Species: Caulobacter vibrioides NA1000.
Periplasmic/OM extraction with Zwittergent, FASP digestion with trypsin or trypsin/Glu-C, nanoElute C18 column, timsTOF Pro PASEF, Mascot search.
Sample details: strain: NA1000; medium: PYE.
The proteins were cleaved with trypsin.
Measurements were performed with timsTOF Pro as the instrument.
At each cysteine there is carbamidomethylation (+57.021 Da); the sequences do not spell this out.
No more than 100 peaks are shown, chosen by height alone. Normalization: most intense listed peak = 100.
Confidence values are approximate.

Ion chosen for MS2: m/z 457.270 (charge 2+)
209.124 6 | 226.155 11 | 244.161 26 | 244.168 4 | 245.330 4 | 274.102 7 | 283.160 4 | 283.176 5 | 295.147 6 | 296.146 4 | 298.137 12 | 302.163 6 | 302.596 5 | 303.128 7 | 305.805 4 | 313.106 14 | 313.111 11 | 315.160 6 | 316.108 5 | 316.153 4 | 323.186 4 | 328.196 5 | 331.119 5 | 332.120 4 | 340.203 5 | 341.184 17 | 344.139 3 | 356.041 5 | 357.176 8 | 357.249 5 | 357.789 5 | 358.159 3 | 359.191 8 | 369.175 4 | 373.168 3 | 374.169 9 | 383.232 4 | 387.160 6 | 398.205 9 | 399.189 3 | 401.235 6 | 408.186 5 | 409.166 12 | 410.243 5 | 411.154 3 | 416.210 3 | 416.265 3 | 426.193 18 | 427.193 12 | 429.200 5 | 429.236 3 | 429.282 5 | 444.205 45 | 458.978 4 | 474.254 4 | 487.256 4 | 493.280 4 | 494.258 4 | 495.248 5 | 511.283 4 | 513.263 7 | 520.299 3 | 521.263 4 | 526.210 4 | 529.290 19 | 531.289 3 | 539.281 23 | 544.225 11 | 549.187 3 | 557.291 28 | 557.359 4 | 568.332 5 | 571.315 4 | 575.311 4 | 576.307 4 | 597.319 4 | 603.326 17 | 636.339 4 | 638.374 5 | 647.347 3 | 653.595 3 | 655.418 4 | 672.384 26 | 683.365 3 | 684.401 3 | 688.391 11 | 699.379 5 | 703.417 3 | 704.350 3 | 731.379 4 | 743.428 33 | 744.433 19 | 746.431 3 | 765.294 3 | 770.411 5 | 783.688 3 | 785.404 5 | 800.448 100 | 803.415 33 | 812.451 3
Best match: LGADSLIPK
Posterior probability: 0.99
Alternatives: none close
Formula: C41H72N10O13
Calculated monoisotopic mass: 912.5280 Da
Explained intensity: 40%
Bonds covered: 7 of 8
Source protein: Energy-dependent translational throttle protein EttA (ettA, A0A0H3CA59)
Species: Caulobacter vibrioides
Order not shown by the fragments: P8-K9
Peak identities: 226.155 y(2)-18, 244.168 y(2), 274.102 int ADS, 357.176 b(4), 357.249 y(3), 416.210 a(5), 426.193 b(5)-18, 429.236 int DSLI, 444.205 b(5), 539.281 b(6)-18, 557.291 b(6), 557.359 y(5), 672.384 y(6), 743.428 y(7), 744.433 y(7) M+1, 800.448 y(8)